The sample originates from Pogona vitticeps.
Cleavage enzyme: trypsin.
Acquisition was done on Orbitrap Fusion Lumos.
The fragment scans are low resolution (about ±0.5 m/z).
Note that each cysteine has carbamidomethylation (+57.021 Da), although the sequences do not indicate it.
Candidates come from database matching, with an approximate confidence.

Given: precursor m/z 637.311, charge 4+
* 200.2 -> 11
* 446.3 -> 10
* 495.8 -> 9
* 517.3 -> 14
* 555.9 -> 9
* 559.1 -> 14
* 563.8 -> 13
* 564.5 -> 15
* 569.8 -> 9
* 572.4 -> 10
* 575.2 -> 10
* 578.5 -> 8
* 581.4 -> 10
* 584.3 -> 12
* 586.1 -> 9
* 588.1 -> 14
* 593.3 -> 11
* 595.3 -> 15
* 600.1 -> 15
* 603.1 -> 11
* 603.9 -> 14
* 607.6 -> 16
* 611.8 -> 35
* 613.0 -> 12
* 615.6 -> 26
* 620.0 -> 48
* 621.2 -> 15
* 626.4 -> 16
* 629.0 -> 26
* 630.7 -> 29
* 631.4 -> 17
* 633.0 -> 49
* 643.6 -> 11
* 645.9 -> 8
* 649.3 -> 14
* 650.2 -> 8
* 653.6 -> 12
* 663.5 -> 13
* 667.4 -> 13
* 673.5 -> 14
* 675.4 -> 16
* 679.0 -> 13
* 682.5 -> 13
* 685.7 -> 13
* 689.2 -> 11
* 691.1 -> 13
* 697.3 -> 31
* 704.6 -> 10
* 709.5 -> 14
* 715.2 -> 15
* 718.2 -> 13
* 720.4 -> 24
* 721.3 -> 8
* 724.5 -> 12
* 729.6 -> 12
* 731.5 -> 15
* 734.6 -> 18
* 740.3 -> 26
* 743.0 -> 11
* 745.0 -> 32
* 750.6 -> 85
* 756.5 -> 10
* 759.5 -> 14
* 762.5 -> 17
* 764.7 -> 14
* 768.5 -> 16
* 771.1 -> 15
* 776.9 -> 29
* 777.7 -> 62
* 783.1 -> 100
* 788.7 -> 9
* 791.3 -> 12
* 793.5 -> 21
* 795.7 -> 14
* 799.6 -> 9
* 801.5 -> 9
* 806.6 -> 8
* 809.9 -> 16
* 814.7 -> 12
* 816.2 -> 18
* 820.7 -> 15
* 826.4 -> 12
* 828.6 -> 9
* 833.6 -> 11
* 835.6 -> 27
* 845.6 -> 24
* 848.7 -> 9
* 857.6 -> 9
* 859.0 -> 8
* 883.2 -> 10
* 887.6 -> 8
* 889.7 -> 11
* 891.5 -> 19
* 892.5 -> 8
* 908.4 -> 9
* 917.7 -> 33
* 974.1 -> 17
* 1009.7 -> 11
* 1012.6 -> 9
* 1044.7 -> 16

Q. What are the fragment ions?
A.
762.5,y6
891.5,y7 +E
776.9,y14++
845.6,y15++ +H
917.7,y17++ +GS
974.1,y18++ +L
1009.7,y19++ +A
697.3,y20+++ +A
783.1,y22+++ +EE
200.2,b2 +AK
569.8,b12++
828.6,b17++
633.0,p-H2O++++
892.5,y7 isotope

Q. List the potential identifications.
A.
1. AKEEAALGSHGSSTTEVEKETQEK, high

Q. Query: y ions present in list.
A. y6, y7, y14, y15, y17, y18, y19, y20 and y22.

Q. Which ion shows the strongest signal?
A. The peak at m/z 783.1 belongs to y22+++, i.e. the last 22 residues (EEAALGSHGSSTTEVEKETQEK), charge 3+.